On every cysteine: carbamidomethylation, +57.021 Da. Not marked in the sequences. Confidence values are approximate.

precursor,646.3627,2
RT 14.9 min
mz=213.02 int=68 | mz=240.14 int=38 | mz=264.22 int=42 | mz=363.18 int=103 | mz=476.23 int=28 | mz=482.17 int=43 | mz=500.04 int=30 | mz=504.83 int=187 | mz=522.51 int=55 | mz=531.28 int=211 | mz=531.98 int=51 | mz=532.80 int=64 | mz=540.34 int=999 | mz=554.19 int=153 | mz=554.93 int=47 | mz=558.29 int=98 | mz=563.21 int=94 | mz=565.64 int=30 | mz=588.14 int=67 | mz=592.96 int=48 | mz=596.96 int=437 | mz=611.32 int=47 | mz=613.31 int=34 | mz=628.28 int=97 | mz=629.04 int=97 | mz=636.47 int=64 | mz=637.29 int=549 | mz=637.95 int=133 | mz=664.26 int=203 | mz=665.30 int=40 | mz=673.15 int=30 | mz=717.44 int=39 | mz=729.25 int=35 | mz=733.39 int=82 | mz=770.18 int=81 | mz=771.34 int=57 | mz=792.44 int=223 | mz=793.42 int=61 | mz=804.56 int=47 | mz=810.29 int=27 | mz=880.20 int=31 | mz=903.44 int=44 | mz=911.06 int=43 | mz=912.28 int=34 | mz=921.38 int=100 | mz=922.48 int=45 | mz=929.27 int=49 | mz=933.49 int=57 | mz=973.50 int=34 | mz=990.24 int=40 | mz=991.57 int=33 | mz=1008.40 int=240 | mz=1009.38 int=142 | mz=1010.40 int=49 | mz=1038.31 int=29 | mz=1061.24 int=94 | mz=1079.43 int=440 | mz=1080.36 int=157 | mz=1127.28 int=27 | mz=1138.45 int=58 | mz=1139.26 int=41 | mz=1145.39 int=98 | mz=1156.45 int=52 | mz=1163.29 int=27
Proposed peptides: {"VLASEKTSLSEK": "99%"}
Modified residues: none; Calculated mass: 1290.7031 Da; Error: +6.0 ppm; Bonds covered: 10 of 11; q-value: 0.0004; Taxon: Homo sapiens; Precursor neutral mass: 1290.711 Da; Residues whose order the peaks leave open: S10-E11
Fragment matches:
| m/z | ion |
|---|---|
| 213.02 | b2 |
| 363.18 | y3 |
| 476.23 | y4 |
| 482.17 | b5-H2O |
| 504.83 | y9++ |
| 531.28 | y10-H2O++ |
| 540.34 | y10++ |
| 563.21 | y5 |
| 596.96 | y11++ |
| 611.32 | b6-NH3 |
| 628.28 | b6 |
| 637.29 | prec-H2O++ |
| 664.26 | y6 |
| 665.30 | y6 13C |
| 729.25 | b7 |
| 792.44 | y7 |
| 793.42 | y7 13C |
| 903.44 | y8-H2O |
| 921.38 | y8 |
| 922.48 | y8 13C |
| 1008.40 | y9 |
| 1009.38 | y9 13C |
| 1079.43 | y10 |
| 1080.36 | y10 13C |
| 1145.39 | b11 |

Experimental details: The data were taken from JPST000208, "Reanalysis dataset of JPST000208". Organism of origin: Homo sapiens. The sample: material: cultured cells; health: colorectal cancer; mixed cell lines: SW480 (non-metastatic) and SW620 (metastatic). The proteins had been digested by trypsin. The data come from LTQ Orbitrap Velos. Fragment tolerance: 0.5 m/z.